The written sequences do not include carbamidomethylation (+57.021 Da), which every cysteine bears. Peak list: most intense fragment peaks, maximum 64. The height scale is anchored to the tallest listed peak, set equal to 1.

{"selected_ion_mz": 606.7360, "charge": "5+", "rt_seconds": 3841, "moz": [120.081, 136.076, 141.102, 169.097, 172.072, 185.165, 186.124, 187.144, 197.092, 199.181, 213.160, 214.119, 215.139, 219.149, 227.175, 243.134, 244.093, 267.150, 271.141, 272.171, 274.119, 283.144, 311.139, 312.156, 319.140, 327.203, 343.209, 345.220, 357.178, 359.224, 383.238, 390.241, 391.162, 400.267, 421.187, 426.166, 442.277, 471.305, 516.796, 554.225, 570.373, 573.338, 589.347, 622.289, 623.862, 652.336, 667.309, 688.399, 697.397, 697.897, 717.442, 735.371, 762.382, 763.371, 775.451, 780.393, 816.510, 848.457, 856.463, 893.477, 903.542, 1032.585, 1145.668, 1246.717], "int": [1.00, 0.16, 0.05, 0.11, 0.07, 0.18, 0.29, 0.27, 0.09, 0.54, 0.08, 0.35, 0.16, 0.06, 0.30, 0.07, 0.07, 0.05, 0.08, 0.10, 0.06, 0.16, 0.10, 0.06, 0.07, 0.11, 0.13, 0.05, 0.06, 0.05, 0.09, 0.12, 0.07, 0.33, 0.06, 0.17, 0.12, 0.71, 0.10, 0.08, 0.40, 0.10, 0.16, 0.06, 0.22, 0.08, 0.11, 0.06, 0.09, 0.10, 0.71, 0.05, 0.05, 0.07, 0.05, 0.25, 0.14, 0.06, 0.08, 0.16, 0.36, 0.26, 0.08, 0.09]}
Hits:
#1 IIYFDQILVNVGNFFTLESVFVAPRK [confident, 99%]
Modified residues: none
Formula: C146H221N33O37
Theoretical neutral mass: 3028.6426 Da
Intensity explained: 87%
Cleavages seen: 16 of 25
From protein: Cerebellin-4 (CBLN4, Q9NTU7)
Location: 92-117
Taxon: Homo sapiens
Precursor neutral mass: 3028.644 Da
Fragment annotation: 120.081 -> imm. F, 136.076 -> imm. Y, 141.102 -> int AP-CO, 169.097 -> int AP, 172.072 -> int GN, 185.165 -> int LV-CO, 186.124 -> int VN-CO, 187.144 -> int TL-CO, 199.181 -> a2, 213.160 -> int LV, 214.119 -> int VN, 215.139 -> int TL, 227.175 -> b2, 243.134 -> int LE, 244.093 -> int DQ, 271.141 -> int NVG, 283.144 -> int YF-CO, 311.139 -> int YF, 319.140 -> int GNF, 327.203 -> int LVN, 357.178 -> int DQI, 359.224 -> y6++, 383.238 -> y3-NH3, 390.241 -> b3, 391.162 -> int FDQ, 400.267 -> y3, 426.166 -> int YFD, 471.305 -> y4, 516.796 -> y9++, 554.225 -> int YFDQ, 570.373 -> y5, 573.338 -> y10++, 623.862 -> y11++, 652.336 -> b5, 697.397 -> y12++, 697.897 -> y12++ iso1, 717.442 -> y6, 762.382 -> b6-H2O, 763.371 -> b6-NH3, 780.393 -> b6, 816.510 -> y7, 856.463 -> y15++, 893.477 -> b7, 903.542 -> y8, 1032.585 -> y9, 1145.668 -> y10, 1246.717 -> y11

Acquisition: Taxon: Homo sapiens. The peptides result from digestion with trypsin. Spectra were acquired by HCD fragmentation.